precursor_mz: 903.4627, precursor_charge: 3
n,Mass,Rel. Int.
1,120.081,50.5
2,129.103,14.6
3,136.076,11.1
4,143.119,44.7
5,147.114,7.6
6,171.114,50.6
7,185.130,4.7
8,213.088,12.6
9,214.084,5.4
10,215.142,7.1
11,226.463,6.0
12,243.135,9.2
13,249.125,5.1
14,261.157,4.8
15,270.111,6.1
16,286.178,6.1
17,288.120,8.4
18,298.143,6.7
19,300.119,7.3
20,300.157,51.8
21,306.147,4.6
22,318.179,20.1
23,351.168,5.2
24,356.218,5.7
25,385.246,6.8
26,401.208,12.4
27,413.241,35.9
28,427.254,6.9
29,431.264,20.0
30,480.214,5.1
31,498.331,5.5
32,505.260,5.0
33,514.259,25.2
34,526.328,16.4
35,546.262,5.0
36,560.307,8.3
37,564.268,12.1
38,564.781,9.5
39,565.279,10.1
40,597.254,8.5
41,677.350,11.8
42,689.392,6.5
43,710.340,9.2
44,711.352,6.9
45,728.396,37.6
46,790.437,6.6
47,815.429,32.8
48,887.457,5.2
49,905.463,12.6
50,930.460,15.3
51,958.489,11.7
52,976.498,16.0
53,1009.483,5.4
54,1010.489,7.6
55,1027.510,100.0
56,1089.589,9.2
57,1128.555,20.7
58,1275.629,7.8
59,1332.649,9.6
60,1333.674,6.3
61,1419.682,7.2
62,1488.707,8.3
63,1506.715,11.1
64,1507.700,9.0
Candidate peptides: {"AVELLYDTALISSGFTPDSPAELGNK": "99%"}
Modified residues: none | Matched intensity: 89% | Bond coverage: 22 of 25 | Precursor neutral mass: 2707.366 Da
Annotated peaks:
* 120.081 = imm F
* 129.103 = y1-H2O
* 136.076 = imm Y
* 143.119 = a2
* 147.114 = y1
* 171.114 = b2
* 185.130 = int(AL)
* 213.088 = int(PD)
* 215.142 = int(EL-CO)
* 243.135 = int(EL)
* 249.125 = int(FT)
* 261.157 = y2
* 270.111 = int(DTA-H2O)
* 286.178 = int(TAL)
* 288.120 = int(DTA)
* 298.143 = int(PAE)
* 300.119 = int(PDS)
* 300.157 = b3
* 306.147 = int(GFT)
* 318.179 = y3
* 356.218 = int(ELL)
* 385.246 = a4
* 401.208 = int(DTAL)
* 413.241 = b4
* 431.264 = y4
* 498.331 = a5
* 514.259 = y10(2+)
* 526.328 = b5
* 560.307 = y5
* 564.781 = y11(2+)
* 565.279 = y11(2+) isotope
* 597.254 = int(PDSPAE)
* 689.392 = b6
* 710.340 = y14(2+)
* 728.396 = y7
* 815.429 = y8
* 887.457 = b8-H2O
* 905.463 = b8
* 930.460 = y9
* 958.489 = b9-H2O
* 976.498 = b9
* 1027.510 = y10
* 1089.589 = b10
* 1128.555 = y11
* 1275.629 = y12
* 1332.649 = y13
* 1419.682 = y14
* 1488.707 = y15-H2O
* 1506.715 = y15

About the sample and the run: Digestion was done with trypsin. Ion dissociation was performed by HCD.